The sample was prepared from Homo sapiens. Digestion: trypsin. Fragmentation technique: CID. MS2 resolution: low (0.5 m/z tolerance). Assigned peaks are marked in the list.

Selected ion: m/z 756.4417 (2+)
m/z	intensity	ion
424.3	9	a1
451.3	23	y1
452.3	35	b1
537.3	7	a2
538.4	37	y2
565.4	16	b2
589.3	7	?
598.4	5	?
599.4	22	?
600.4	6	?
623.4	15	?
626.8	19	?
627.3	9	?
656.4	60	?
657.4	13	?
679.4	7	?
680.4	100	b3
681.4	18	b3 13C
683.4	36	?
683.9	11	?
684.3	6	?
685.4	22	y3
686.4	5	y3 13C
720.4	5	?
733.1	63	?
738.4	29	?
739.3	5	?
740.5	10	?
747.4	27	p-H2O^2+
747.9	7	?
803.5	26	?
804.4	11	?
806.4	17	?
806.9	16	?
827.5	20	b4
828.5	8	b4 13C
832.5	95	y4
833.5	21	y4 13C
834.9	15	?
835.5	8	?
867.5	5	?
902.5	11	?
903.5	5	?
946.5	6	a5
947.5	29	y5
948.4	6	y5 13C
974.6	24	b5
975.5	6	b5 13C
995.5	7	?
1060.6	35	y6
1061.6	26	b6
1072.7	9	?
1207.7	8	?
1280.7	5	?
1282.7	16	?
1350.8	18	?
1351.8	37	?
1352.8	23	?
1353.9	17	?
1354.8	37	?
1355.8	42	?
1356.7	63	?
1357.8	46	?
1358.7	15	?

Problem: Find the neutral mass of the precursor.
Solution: M = (m/z − 1.00728) × 2 = 1510.869 Da.

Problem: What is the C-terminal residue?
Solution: Lysine [K].

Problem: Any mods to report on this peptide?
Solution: Yes, modified as follows: a TMTpro tag on the N-terminus and a TMTpro tag on K7.

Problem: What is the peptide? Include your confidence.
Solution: [TMTpro]-FLDFFSK[TMTpro]
Certainty: 99%